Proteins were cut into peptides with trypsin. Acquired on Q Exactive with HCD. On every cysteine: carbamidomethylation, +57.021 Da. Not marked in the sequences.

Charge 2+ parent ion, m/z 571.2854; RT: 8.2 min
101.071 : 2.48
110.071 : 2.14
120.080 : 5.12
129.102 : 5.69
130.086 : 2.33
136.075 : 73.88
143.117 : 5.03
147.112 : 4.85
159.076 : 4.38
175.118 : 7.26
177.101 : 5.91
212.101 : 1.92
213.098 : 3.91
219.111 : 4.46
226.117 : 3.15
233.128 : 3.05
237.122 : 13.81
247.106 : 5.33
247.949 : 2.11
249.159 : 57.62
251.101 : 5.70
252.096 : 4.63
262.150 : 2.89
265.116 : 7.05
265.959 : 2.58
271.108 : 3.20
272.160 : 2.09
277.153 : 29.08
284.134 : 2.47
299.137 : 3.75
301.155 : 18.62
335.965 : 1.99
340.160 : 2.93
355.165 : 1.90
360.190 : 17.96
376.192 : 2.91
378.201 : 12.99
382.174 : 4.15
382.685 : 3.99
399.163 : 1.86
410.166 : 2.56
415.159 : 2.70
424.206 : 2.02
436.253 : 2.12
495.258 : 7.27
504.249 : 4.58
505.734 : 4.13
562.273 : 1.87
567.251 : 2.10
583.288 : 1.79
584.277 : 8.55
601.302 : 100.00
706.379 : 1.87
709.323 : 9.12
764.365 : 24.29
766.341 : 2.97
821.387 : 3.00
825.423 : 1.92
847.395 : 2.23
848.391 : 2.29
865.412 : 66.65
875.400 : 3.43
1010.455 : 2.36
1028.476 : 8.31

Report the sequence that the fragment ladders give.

Given a precursor m/z of 571.2854 and a charge of 2+, the neutral mass equals 1140.556 Da.

y ions, from the C-terminus, starting at water plus a proton (19.018):
y1 175.118: +156.100 = R
y2 262.150: +87.032 = S
y3 376.192: +114.042 = N
y4 504.249: +128.057 = Q
y5 601.302: +97.053 = P
y6 764.365: +163.063 = Y
y7 865.412: +101.047 = T
y8 1028.476: +163.064 = Y
Going from the last y ion to the whole peptide (MH+): 113.09 = L/I

The b-ion series, read from the N-terminus, with a start of 1.007 (one proton):
b2 277.153: +276.146 = a gap, perhaps L/I + Y
b3 378.201: +101.048 = T

The assignment is LYTYPQNSR, and calculation gives its mass as 1140.556 Da. These steps cannot tell L from I.

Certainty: very high, 99%
Annotated peaks:
y1 175.118
y2 262.150
y3 376.192
y4 504.249
y5 601.302
y5^2+ 301.155
y6 764.365
y6^2+ 382.685
y7 865.412
y8 1028.476
b2 277.153
b3 378.201
y5-H2O 583.288
y5-NH3 584.277
y7-H2O 847.395
y7-NH3 848.391
y7-H2O^2+ 424.206
y8-H2O 1010.455
y8-H2O^2+ 505.734
b3-H2O 360.190
a2 249.159
prec-H2O^2+ 562.273
internal-PQ 226.117
internal-YT-CO 237.122
internal-YT-H2O 247.106
internal-YT 265.116
internal-PQN 340.160
imm Q 101.071
imm Y 136.075